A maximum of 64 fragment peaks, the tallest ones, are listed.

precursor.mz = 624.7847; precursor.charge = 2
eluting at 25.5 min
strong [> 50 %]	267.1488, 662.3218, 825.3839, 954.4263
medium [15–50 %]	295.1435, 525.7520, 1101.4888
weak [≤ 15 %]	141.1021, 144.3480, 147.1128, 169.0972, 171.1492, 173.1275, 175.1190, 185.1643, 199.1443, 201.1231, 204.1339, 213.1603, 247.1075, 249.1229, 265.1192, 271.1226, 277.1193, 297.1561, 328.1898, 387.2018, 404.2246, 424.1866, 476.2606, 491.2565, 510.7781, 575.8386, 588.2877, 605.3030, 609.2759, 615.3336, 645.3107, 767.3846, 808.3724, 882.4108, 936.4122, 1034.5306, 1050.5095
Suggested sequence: FFEYGNSTQR
Probability: 0.99
PTMs: none | Elemental formula: C56H77N15O18 | Theoretical neutral mass: 1247.5571 Da | Matched intensity: 75% | Cleavages seen: 8 of 9
Ion assignments: 175.1190 [y(1)+], 249.1229 [int(FE-CO)], 267.1488 [a(2)+], 277.1193 [int(FE)], 295.1435 [b(2)+], 387.2018 [y(3)-NH3+], 404.2246 [y(3)+], 424.1866 [b(3)+], 491.2565 [y(4)+], 605.3030 [y(5)+], 662.3218 [y(6)+], 825.3839 [y(7)+], 936.4122 [y(8)-H2O+], 954.4263 [y(8)+], 1101.4888 [y(9)+]
Probably mixed in: AGAPADYQPGFR, 2+, precursor 625.30. Ions: 297.1561 [b(4)+], 476.2606 [y(4)+], 767.3846 [y(6)+], 882.4108 [y(7)+]

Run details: The sample derives from Arabidopsis thaliana. Experimental condition: strain: PSB-D; material: cell suspension culture. Proteolysis: trypsin. MS instrument: Q Exactive.